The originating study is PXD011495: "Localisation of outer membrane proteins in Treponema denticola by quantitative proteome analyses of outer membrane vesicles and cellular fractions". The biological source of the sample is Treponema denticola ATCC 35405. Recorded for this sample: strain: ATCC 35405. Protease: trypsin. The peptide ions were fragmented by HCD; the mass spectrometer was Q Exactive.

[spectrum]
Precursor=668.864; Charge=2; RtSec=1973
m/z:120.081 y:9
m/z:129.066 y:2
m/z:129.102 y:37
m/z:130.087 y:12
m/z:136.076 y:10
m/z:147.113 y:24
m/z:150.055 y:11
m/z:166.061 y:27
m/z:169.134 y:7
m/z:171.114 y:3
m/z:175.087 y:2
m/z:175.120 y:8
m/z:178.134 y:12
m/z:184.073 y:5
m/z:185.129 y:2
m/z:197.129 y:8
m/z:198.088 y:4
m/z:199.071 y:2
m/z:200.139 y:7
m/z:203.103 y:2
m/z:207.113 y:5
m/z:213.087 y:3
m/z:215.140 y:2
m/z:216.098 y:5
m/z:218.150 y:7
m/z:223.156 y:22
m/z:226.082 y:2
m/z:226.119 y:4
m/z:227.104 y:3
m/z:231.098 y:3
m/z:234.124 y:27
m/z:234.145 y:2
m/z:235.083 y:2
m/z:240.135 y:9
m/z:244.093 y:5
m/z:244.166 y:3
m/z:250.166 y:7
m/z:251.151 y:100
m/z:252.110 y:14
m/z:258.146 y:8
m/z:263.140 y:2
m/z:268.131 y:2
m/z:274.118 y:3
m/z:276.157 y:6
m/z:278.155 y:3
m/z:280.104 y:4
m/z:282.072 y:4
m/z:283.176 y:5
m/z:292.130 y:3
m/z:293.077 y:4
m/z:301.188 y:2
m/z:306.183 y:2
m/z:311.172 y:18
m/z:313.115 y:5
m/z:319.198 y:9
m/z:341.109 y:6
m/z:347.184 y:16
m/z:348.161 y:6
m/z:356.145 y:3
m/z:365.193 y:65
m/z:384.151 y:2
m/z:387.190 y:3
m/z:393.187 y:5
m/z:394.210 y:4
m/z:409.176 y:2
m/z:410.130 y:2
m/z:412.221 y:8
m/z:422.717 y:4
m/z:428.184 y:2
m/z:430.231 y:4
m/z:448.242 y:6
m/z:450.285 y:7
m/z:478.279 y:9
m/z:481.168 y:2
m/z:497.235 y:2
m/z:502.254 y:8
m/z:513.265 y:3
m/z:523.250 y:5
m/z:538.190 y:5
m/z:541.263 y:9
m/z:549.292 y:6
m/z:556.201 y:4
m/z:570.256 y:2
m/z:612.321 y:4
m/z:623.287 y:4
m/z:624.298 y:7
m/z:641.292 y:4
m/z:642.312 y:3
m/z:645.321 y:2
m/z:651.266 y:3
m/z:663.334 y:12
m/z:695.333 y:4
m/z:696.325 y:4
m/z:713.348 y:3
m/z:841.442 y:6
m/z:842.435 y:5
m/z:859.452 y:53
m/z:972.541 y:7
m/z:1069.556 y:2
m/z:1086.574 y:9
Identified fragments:
147.113  y1 +K
218.150  y2 +A
319.198  y3 +T
448.242  y4 +E
549.292  y5 +T
663.334  y6 +N
859.452  y8 +PV
430.231  y8++
972.541  y9 +I
1086.574  y10 +N
612.321  y11++ +H
251.151  b2 +LH
365.193  b3 +N
478.279  b4 +I
129.102  y1-H2O
130.087  y1-NH3
200.139  y2-H2O
301.188  y3-H2O
645.321  y6-H2O
841.442  y8-H2O
842.435  y8-NH3
1069.556  y10-NH3
347.184  b3-H2O
223.156  a2
450.285  a4
169.134  PV-CO internal
197.129  PV internal
198.088  NT-H2O internal
203.103  TE-CO internal
213.087  TE-H2O internal
216.098  NT internal
231.098  TE internal
252.110  HN internal
311.172  PVN internal
412.221  PVNT internal
541.263  PVNTE internal
642.312  PVNTET internal
Best hit: LHNIPVNTETAK, confident
Calculated mass: 1335.7147 Da
Bonds covered: 10 of 11
Source protein: Alpha-2-macroglobulin family protein (TDE_2137, Q73KT0)
Position in protein: 1648-1659
Taxon: Treponema denticola
Observed mass: 1335.713 Da
Order taken from the database: P5-V6